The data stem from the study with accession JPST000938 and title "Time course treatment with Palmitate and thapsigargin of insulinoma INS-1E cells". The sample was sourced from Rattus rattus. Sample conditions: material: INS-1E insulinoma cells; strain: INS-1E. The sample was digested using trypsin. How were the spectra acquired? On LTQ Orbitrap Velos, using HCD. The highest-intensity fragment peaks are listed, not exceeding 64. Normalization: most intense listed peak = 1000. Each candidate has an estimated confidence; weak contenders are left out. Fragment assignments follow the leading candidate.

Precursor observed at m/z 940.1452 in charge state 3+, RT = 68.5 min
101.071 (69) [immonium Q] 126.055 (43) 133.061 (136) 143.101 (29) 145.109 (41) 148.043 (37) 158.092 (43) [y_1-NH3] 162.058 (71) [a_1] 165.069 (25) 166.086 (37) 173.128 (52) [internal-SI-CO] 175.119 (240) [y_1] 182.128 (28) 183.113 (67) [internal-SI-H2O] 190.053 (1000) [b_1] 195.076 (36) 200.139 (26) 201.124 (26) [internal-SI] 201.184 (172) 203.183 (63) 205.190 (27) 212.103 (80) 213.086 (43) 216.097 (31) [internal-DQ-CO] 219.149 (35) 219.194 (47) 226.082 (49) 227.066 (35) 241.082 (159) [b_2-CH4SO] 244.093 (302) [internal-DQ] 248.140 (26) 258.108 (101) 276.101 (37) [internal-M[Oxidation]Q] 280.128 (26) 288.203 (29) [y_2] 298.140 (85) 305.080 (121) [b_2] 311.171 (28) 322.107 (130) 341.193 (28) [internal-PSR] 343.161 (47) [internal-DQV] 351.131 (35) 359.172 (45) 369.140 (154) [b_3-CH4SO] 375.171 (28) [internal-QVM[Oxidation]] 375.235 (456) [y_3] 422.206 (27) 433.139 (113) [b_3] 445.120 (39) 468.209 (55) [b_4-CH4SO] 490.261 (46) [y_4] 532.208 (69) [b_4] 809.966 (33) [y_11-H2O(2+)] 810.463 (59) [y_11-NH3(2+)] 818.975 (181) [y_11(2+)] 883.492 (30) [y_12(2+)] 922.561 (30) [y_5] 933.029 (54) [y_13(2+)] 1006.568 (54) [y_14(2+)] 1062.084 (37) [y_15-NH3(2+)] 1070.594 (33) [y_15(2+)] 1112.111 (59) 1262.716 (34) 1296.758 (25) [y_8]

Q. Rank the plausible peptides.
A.
- [Acetyl]-M[Oxidation]DQVM[Oxidation]QFVEPSRQFVK[iTRAQ8plex]DSIR | confident

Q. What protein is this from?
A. Protein transport protein Sec61 subunit gamma (Q6TXH8, Rattus norvegicus), residues 173 to 192; the same sequence is also encoded elsewhere (other genes: 2).